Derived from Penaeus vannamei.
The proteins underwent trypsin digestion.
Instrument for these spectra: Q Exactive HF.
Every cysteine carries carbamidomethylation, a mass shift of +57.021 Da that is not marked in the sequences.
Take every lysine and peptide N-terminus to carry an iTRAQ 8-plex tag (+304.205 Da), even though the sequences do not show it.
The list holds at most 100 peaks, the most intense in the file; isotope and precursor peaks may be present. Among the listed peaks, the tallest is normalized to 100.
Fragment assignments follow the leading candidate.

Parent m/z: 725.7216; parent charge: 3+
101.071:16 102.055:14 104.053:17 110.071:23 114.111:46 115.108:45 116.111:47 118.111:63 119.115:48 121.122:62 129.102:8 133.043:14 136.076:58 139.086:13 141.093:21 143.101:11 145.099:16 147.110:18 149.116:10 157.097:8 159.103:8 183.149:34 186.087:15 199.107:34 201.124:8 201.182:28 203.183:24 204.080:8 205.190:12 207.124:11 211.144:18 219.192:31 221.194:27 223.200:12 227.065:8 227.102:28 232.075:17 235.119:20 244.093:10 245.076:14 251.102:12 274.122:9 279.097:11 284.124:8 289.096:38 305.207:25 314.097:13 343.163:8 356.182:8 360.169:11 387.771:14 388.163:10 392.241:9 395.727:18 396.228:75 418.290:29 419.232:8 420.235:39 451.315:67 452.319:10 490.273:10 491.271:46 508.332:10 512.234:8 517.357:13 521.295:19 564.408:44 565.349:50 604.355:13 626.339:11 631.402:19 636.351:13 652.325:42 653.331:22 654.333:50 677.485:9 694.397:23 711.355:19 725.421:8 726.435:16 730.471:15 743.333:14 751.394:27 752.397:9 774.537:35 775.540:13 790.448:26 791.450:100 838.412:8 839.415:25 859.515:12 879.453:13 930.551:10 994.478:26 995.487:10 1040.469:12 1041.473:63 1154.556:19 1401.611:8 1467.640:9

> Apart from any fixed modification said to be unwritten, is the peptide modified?
Negative.

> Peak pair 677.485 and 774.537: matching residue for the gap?
The gap amounts to 97.052; the matching residue is proline (P) at residue mass 97.053.

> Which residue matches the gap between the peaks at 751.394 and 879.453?
The separation is 128.059, consistent with glutamine (Q) at residue mass 128.059.

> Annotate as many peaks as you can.
101.071 is imm Q, 102.055 is imm E, 104.053 is imm M, 114.111 is tag reporter, 115.108 is tag reporter, 116.111 is tag reporter, 118.111 is tag reporter, 119.115 is tag reporter, 121.122 is tag reporter, 136.076 is imm Y, 343.163 is VQD internal, 387.771 is y4++, 392.241 is b1, 451.315 is y1, 452.319 is y1 iso1, 652.325 is b3, 653.331 is b3 iso1, 677.485 is y3, 751.394 is b4, 752.397 is b4 iso1, 774.537 is y4, 775.540 is y4 iso1, 879.453 is b5, 994.478 is b6, 995.487 is b6 iso1, 1401.611 is b9

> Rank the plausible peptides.
SEMVQDYDEPILK (prob. 99%)

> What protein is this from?
Nucleosome assembly protein 1-like 4 (C7M84_011268, A0A423T1L6), residues 152 to 164.